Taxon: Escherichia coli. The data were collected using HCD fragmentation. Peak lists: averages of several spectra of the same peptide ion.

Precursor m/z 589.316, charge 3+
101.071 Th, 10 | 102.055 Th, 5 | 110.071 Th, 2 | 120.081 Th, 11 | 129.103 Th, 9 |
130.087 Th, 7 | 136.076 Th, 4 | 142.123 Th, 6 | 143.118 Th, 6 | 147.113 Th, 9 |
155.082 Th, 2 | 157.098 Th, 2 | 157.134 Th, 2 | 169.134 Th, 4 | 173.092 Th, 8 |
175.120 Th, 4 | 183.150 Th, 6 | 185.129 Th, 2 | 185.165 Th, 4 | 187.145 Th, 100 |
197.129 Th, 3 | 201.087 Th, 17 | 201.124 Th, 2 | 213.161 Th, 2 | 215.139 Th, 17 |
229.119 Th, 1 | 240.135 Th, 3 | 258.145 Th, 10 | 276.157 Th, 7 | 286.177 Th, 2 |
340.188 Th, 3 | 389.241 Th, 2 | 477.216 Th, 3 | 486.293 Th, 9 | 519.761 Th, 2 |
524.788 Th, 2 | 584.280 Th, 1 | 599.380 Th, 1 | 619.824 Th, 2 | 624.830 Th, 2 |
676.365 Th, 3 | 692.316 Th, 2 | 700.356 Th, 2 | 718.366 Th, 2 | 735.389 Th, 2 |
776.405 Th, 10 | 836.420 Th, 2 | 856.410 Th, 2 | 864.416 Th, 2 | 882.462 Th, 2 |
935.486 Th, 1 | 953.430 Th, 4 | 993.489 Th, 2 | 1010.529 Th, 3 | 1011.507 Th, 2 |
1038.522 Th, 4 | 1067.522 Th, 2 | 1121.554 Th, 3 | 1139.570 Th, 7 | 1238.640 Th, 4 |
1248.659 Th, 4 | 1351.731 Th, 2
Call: TIAELVEQFNLPIEK with a sodium ion in place of a proton (+21.982 Da); the site is not settled (0.99)
Peaks accounted for:
101.071 imm(Q)
102.055 imm(E)
120.081 imm(F)
129.103 y1-H2O
130.087 y1-NH3
147.113 y1
157.134 int IA-CO
173.092 int AE-CO
185.129 int IA
185.165 int LV-CO
187.145 a2
197.129 b2-H2O
201.087 int AE
213.161 int LV
215.139 b2
258.145 y2-H2O
276.157 y2
286.177 b3
340.188 int PIE
389.241 y3
486.293 y4
599.380 y5
619.824 y10²⁺
676.365 y11²⁺
776.405 y13²⁺
1121.554 y9-H2O
1139.570 y9
1238.640 y10
1351.731 y11